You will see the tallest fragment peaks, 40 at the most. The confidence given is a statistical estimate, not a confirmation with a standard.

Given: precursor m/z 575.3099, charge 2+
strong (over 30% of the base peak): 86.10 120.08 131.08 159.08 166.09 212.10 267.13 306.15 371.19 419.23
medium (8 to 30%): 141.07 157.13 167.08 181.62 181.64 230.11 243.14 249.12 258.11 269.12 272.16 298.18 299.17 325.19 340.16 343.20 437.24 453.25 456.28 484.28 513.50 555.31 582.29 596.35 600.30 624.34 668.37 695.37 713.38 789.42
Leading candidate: GTALGAEIIGTF [firm]
Calculated mass: 1148.6077 Da
Mass error: -2.2 ppm
Intensity explained: 82%
Bonds covered: 7 of 11
Precursor neutral mass: 1148.605 Da
Cleavage: one end was not made by the enzyme
Order taken from the database: G1-T2, G5-E7, I9-G10
Peak annotations: imm(L/I) = 86.10, imm(F) = 120.08, a2+ = 131.08, b2-H2O+ = 141.07, b2+ = 159.08, y1+ = 166.09, b3-H2O+ = 212.10, b3+ = 230.11, internal EI = 243.14, y2-H2O+ = 249.12, internal GAE = 258.11, y2+ = 267.13, internal IGT = 272.16, y3-H2O+ = 306.15, b4-H2O+ = 325.19, b4+ = 343.20, internal LGAE = 371.19, y4-H2O+ = 419.23, y4+ = 437.24, b6-H2O+ = 453.25, b7-H2O+ = 582.29, b7+ = 600.30, b8-H2O+ = 695.37, b8+ = 713.38, y8-H2O+ = 789.42

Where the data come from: The sample was taken from Arabidopsis thaliana. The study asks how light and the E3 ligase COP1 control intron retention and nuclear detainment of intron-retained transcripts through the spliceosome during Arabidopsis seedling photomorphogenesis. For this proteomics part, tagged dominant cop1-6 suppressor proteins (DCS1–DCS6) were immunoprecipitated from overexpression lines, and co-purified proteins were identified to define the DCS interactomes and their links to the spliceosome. Experimental condition: genotype: DCS1 overexpression (YFP tag); treatment: immunoprecipitation bait DCS1 (YFP tag). The peptides result from digestion with trypsin. Fragment spectra were generated by HCD and measured on Orbitrap Fusion.